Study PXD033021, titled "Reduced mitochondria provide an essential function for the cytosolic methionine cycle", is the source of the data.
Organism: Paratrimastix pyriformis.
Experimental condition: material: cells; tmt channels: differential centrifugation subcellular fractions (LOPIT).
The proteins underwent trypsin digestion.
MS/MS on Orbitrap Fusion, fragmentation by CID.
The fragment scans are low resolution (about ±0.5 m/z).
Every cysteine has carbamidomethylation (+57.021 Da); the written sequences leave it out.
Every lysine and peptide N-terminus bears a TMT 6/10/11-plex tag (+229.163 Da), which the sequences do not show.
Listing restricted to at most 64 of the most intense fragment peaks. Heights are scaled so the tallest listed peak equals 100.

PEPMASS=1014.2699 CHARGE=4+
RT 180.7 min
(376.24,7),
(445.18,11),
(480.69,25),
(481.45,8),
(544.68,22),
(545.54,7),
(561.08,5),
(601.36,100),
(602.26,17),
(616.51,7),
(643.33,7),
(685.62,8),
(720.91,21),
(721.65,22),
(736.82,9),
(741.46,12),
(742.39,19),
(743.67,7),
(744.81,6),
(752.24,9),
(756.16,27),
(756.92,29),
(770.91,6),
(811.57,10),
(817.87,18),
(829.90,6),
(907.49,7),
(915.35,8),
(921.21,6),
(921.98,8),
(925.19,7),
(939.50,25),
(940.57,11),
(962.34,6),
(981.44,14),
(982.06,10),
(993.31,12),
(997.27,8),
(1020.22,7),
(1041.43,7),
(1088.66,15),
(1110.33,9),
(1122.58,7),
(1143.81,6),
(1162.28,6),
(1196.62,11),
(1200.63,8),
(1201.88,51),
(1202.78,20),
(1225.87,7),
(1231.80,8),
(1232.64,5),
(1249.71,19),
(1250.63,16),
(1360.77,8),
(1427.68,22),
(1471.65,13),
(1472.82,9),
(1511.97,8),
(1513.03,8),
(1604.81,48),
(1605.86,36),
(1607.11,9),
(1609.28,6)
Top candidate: IAATGVFAQLPAAAPASADPAVTEPPTFDNATANLSELD
How sure: 60%
Alternatives: none in contention
Precursor neutral mass: 4053.050 Da
Labelled peaks: y3 at 376.24; y15 at 1604.81; b5 at 643.33; b6 at 742.39; b9 at 1088.66; b10 at 1201.88; b10^2+ at 601.36; b12^2+ at 685.62; b14 at 1511.97; b24^2+ at 1225.87; y9-18 at 915.35; y4-18 or b7^2+ at 445.18; b10 13C at 1202.78; b14 13C at 1513.03; y15 13C at 1605.86